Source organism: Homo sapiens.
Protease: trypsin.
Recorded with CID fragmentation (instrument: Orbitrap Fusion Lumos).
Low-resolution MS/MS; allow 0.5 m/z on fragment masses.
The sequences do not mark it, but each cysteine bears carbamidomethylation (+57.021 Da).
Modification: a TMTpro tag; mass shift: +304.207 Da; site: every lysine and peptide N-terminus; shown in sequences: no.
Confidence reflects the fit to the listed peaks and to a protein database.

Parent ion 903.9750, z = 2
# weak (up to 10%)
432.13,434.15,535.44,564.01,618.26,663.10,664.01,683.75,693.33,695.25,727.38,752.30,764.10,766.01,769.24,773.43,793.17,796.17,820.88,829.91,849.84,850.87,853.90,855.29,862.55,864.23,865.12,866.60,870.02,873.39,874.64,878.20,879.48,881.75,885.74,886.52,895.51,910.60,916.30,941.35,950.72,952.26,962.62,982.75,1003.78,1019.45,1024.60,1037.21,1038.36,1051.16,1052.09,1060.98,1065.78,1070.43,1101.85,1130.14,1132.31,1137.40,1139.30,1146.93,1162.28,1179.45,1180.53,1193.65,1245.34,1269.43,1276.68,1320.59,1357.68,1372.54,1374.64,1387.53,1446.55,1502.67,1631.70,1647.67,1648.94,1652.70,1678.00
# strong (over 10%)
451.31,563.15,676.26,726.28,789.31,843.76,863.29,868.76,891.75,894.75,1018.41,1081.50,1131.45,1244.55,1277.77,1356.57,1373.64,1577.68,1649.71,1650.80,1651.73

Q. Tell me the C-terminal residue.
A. Lysine, K.

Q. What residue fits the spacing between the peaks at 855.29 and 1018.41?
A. The separation is 163.12, consistent with tyrosine (Y) at residue mass 163.06.

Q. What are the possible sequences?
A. EEIIYECDK [almost certain]

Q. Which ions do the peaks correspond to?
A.
y1 +K	451.31
y3 +CD	726.28
y4 +E	855.29
y5 +Y	1018.41
y6 +I	1131.45
y7 +I	1244.55
y8 +E	1373.64
b1 +E	434.15
b2 +E	563.15
b3 +I	676.26
b4 +I	789.31
b6 +YE	1081.50
b8 +CD	1356.57
p-H2O++	894.75
b2 isotope	564.01
y3 isotope	727.38
y5 isotope	1019.45
y6 isotope	1132.31
b8 isotope	1357.68
y8 isotope	1374.64

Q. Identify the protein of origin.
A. C4b-binding protein alpha chain (C4BPA, P04003), residues 448 to 456.

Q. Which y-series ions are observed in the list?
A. y1, y3, y4, y5, y6, y7 and y8.

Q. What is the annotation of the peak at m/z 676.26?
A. You are looking at b3 at m/z 676.26, which corresponds to the first 3 residues (EEI), charge 1+.

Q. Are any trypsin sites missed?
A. No missed sites.